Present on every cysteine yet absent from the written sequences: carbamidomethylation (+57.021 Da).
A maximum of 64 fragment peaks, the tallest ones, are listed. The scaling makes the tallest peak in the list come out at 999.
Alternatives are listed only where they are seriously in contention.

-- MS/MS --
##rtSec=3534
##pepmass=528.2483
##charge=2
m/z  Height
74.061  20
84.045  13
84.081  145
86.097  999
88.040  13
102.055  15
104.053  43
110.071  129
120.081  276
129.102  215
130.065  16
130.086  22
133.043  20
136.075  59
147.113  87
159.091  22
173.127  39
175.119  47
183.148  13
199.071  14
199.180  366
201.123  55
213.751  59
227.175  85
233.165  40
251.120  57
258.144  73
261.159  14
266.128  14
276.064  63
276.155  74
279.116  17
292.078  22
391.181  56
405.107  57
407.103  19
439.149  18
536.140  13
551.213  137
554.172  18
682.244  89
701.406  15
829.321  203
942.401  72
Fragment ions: y1+ 147.113 | y2+ 276.155 | y3+ 391.181 | y4+ 551.213 | y5+ 682.244 | y6+ 829.321 | y7+ 942.401 | b2+ 227.175 | y1-H2O+ 129.102 | y1-NH3+ 130.086 | y2-H2O+ 258.144 | a2+ 199.180 | LF-CO internal 233.165 | FM-CO internal 251.120 | LF internal 261.159 | CD internal 276.064 | FM internal 279.116 | MC internal 292.078 | CDE internal 405.107 | MCD internal 407.103 | FMC internal 439.149 | FMCD internal 554.172 | imm. E-H2O 84.045 | imm. K-NH3 84.081 | imm. L/I 86.097 | imm. D 88.040 | imm. E 102.055 | imm. M 104.053 | imm. F 120.081 | imm. C(cam) 133.043
Shortlist:
1. ILFMCDEK (99%)
Modifications: only the fixed ones

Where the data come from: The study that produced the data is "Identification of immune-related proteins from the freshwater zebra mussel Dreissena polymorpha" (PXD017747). Sample from Dreissena polymorpha. Peptides were produced with trypsin as the protease. Acquired on Q Exactive HF.